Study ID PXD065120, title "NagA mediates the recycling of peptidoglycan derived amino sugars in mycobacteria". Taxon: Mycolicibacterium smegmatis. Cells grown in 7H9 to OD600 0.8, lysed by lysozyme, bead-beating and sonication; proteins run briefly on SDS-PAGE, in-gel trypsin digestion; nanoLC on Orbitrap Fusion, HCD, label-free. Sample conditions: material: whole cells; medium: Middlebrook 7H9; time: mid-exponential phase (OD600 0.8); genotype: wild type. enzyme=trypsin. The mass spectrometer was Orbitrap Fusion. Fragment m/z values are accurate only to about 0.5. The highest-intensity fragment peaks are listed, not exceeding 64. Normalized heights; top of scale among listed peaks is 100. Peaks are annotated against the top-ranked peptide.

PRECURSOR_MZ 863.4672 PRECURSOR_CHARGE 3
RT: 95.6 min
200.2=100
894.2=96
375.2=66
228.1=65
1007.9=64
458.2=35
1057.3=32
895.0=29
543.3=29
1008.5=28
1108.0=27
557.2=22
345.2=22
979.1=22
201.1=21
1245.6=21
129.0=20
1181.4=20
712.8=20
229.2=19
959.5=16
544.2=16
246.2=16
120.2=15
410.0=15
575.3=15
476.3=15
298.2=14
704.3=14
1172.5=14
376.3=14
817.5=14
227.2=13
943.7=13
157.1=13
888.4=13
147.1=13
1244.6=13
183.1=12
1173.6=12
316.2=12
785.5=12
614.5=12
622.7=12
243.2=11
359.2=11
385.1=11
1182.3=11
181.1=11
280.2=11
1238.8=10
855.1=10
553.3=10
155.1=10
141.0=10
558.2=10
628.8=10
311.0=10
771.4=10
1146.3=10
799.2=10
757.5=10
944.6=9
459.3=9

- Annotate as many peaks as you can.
  147.1 -> y1 | 246.2 -> y2 | 345.2 -> y3 | 543.3 -> y5 | 614.5 -> y6 | 894.2 -> y16++ | 943.7 -> y17++ | 1007.9 -> y19++ | 1057.3 -> y20++ | 1108.0 -> y21++ | 1181.4 -> y22++ | 228.1 -> b2 | 375.2 -> b3 | 575.3 -> b5 | 129.0 -> y1-H2O | 458.2 -> b4-H2O | 557.2 -> b5-H2O | 200.2 -> a2 | 476.3 -> b4 or y9++ | 979.1 -> y18++ or b18-H2O++ | 376.3 -> b3 isotope | 459.3 -> b4-H2O isotope

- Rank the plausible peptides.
  - NLFTVGAVPEVARPWSSYAPTVVK | 99%

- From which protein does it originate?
  Fatty acid synthase (MSMEI_4637, I7GCU8), residues 386 to 409.